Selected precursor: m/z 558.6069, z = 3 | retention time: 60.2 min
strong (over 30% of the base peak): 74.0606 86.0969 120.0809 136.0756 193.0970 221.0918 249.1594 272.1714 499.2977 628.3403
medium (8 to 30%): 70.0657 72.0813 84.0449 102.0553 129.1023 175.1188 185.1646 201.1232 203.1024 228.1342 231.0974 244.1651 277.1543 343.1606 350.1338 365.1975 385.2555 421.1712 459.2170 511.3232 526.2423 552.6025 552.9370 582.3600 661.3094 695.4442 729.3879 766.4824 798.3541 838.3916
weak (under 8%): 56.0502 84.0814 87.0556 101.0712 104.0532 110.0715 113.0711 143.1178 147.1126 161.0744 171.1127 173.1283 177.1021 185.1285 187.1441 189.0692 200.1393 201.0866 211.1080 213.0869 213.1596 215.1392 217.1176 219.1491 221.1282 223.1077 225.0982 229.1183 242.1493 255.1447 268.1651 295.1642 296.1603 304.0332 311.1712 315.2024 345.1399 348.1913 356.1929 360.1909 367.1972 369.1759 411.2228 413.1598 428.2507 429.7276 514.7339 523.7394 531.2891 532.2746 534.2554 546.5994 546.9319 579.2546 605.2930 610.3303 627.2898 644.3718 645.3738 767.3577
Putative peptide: GMSHITGGGFTENIPR
P(correct): 0.99
Chemical formula: C71H112N22O23S | Monoisotopic mass: 1672.7991 Da | Error: -0.2 ppm | Bond coverage: 11 of 15 | Organism: Cryptococcus neoformans | Precursor neutral mass: 1672.799 Da | Residues the ladder does not order: G1-M2, S3-H4
Interpreted peaks:
imm(P): 70.07
imm(T): 74.06
imm(E-H2O): 84.04
imm(L/I): 86.10
imm(N): 87.06
imm(E): 102.06
imm(M): 104.05
imm(H): 110.07
imm(F): 120.08
a2: 161.07
y1: 175.12
int(IT-CO): 187.14
b2: 189.07
int(NI-CO): 200.14
int(TE-CO): 203.10
int(TE-H2O): 213.09
int(IT): 215.14
int(SH): 225.10
int(NI): 228.13
int(TE): 231.10
y2-NH3: 255.14
y2: 272.17
int(TEN): 345.14
y6-H2O++: 356.19
y6++: 365.20
y3: 385.26
b4: 413.16
y7-H2O++: 429.73
y4: 499.30
b11-H2O++: 514.73
b11++: 523.74
b5: 526.24
parent-H2O+++: 552.60
parent-H2O+++ M+1: 552.94
b12-H2O++: 579.25
y5-H2O: 610.33
b6: 627.29
y5: 628.34
y6: 729.39
b9: 798.35

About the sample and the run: The origin of the sample is Cryptococcus neoformans VNI. Sample details: strain: clinical isolate 2807 (VNI); material: cytoplasmic protein extract of yeast cells; medium: minimal medium. enzyme=trypsin. Acquired on Q Exactive HF.